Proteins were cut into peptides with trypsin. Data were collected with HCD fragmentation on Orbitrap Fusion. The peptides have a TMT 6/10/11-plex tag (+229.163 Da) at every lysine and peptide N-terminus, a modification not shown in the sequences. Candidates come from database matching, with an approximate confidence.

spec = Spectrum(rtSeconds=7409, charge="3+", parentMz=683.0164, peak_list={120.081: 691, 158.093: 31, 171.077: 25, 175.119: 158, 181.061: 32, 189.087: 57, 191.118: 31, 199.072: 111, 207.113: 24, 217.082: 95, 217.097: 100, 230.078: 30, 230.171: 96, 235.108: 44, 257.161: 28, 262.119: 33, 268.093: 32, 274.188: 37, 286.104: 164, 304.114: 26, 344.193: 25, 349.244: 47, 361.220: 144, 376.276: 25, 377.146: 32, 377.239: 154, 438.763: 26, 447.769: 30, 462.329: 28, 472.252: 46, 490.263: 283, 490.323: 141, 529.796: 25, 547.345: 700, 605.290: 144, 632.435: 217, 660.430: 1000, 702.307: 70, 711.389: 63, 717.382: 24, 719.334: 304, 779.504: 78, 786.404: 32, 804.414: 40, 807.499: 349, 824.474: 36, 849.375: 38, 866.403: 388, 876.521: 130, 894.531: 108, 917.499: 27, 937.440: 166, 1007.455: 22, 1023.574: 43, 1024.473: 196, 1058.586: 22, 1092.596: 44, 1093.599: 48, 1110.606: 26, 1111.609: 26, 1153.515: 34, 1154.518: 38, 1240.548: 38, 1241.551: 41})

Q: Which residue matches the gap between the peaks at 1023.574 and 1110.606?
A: It works out to 87.032, which fits serine (S) (residue mass 87.032).

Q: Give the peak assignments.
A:
660.43  b4+
547.35  b3+
120.08  imm(F)
866.40  y7+
807.50  b5+
719.33  y6+
490.26  y4+
632.44  a4+
1024.47  y9+
937.44  y8+
286.10  internal-SES-H2O
175.12  y1+
377.24  b1+
361.22  y3+
605.29  y5+
490.32  b2+
876.52  b6-H2O+
199.07  internal-SE-H2O
894.53  b6+
217.10  internal-FS-H2O
230.17  cleaved tag
217.08  internal-SE
779.50  a5+
702.31  y6-NH3+
189.09  internal-SE-CO
1093.60  b8-H2O+ isotope
349.24  a1+
472.25  y4-H2O+
1092.60  b8-H2O+
235.11  internal-FS
1023.57  b7+
1241.55  y11+ isotope
1154.52  y10+ isotope
849.38  y7-NH3+
1240.55  y11+
274.19  y2+
1153.52  y10+
262.12  internal-FN
377.15  internal-FND
158.09  y1-NH3+
230.08  internal-ND
257.16  y2-NH3+
462.33  a2+
304.11  internal-SES
1111.61  b8+ isotope
1110.61  b8+
344.19  y3-NH3+
207.11  internal-FS-CO
1007.46  y9-NH3+

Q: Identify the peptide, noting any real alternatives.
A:
1. FLGLFSESAFNDESVR (confidence 99%)

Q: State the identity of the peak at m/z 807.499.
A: At m/z 807.499 the ion is b5+, which denotes the first 5 residues (FLGLF), charge 1+.